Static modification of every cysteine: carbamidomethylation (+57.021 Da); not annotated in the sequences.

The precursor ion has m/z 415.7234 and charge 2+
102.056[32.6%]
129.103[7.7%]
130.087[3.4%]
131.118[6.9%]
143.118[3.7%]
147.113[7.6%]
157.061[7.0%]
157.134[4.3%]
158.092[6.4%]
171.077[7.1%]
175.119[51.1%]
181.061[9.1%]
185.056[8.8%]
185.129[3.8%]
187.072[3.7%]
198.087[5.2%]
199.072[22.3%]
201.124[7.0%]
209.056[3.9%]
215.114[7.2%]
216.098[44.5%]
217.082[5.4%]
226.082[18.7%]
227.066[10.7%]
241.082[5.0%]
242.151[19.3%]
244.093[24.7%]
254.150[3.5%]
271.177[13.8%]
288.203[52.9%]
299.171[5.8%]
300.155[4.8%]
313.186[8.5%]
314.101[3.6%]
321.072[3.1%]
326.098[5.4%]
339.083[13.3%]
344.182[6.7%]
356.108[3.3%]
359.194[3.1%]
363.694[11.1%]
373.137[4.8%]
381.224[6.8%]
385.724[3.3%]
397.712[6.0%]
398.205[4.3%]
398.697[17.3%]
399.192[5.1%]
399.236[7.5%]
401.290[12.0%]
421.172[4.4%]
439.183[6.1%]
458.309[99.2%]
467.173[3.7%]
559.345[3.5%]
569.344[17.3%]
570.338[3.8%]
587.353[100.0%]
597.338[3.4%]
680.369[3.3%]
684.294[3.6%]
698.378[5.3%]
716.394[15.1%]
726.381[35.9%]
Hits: {"NEEGILR": 0.99}
PTMs: none; Precursor error: +3.4 ppm; Explained intensity: 61%; Protein: Sucrose synthase (MARPO_0122s0057, A0A2R6W9W3); Residues: 366-372; Organism: Marchantia polymorpha; Observed mass: 829.432 Da; Residues the ladder does not order: none
Ions assigned: [(102.06, "immonium E"), (158.09, "y1-NH3"), (175.12, "y1"), (187.07, "internal EG"), (216.10, "a2"), (226.08, "b2-H2O"), (227.07, "b2-NH3"), (244.09, "b2"), (271.18, "y2-NH3"), (288.20, "y2"), (300.16, "internal EGI"), (356.11, "b3-NH3"), (373.14, "b3"), (401.29, "y3"), (458.31, "y4"), (569.34, "y5-H2O"), (587.35, "y5"), (698.38, "y6-H2O"), (716.39, "y6")]

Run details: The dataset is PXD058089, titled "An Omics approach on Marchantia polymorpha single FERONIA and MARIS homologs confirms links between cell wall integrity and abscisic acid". The material is from Marchantia polymorpha. Conditions of this sample: run type: fraction series; material: thallus with rhizoids; pooled conditions: Tak-1, Tak-2, Mpfer-1, Mpmri-1; extract: strong cation exchange fractionation; fraction: SCX fraction 5. The proteins were cleaved with trypsin. Recorded with HCD fragmentation (instrument: Q Exactive Plus).